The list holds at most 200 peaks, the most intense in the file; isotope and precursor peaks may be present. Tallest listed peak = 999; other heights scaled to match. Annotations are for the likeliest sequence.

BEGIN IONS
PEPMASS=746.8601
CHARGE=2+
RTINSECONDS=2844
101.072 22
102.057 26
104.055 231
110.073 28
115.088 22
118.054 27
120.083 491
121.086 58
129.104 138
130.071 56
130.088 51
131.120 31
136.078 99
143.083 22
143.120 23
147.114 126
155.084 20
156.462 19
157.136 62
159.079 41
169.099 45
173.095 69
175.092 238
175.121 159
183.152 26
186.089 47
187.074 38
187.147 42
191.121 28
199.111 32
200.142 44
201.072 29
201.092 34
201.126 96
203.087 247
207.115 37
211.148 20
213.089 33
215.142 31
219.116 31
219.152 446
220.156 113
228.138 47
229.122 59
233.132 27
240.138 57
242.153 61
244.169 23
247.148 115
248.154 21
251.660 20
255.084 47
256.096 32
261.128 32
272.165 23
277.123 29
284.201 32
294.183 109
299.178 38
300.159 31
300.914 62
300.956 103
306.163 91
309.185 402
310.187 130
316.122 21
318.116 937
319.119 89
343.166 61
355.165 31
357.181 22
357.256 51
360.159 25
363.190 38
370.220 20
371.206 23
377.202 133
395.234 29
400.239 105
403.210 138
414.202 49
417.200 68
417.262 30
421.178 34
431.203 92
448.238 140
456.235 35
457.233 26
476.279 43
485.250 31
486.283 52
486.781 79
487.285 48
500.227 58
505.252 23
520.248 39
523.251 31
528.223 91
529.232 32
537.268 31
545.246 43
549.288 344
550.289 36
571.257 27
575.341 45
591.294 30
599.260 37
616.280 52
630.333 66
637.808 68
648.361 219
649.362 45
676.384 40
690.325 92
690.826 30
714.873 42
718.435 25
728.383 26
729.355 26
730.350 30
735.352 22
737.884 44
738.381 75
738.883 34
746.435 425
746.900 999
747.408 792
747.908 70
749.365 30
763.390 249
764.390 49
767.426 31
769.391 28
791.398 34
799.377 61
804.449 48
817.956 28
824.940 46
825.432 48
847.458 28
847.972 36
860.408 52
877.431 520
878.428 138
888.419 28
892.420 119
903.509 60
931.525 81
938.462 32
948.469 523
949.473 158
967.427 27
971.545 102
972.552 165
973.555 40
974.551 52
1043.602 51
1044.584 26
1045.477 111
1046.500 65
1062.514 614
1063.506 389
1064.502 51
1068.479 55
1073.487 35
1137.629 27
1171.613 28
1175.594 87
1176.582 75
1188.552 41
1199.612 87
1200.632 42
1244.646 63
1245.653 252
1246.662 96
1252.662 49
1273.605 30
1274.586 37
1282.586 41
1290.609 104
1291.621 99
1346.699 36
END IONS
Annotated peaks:
- 175.121: y(1) +R
- 306.163: y(2) +M
- 377.202: y(3) +A
- 448.238: y(4) +A
- 549.288: y(5) +T
- 648.361: y(6) +V
- 763.390: y(7) +D
- 877.431: y(8) +N
- 948.469: y(9) +A
- 1062.514: y(10) +N
- 1175.594: y(11) +L
- 203.087: b(2) +MA
- 318.116: b(3) +D
- 431.203: b(4) +L
- 545.246: b(5) +N
- 616.280: b(6) +A
- 1045.477: b(10)
- 860.408: y(8)-NH3
- 523.251: y(10)-NH3(2+)
- 1273.605: y(12)-NH3
- 528.223: b(5)-NH3
- 599.260: b(6)-NH3
- 175.092: a(2)
- 155.084: internal TA-H2O
- 159.079: internal AD-CO
- 173.095: internal TA
- 186.089: internal NA
- 187.074: internal AD
- 200.142: internal LN-CO
- 201.126: internal VT
- 228.138: internal LN
- 229.122: internal DL
- 272.165: internal VTA
- 299.178: internal LNA
- 300.159: internal ADL
- 343.166: internal DLN
- 414.202: internal ADLN
- 104.055: imm(M)
- 319.119: b(3) isotope
- 550.289: y(5) isotope
- 649.362: y(6) isotope
- 764.390: y(7) isotope
- 878.428: y(8) isotope
- 949.473: y(9) isotope
Candidates:
1. MADLNANDVTAAMR (secure)
Modifications: none
Molecular formula: C59H101N19O22S2
Explained intensity: 38%
Backbone bonds with an ion: 12 of 13
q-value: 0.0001
From protein: Large ribosomal subunit protein uL11 (rplK, A0A9Q3XTG7)
Precursor neutral mass: 1491.706 Da
Apparently also in the isolation window: AAVDYAVQYIPQR (2+, m/z 747.40): b(2) 143.083, b(3) 242.153, b(4) 357.181, b(5) 520.248, y(5) 676.384, y(6) 804.449, y(8) 974.551

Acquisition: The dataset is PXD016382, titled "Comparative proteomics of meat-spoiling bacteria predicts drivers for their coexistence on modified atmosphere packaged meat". Protein cleavage by trypsin. Recorded with HCD fragmentation (instrument: Q Exactive HF-X).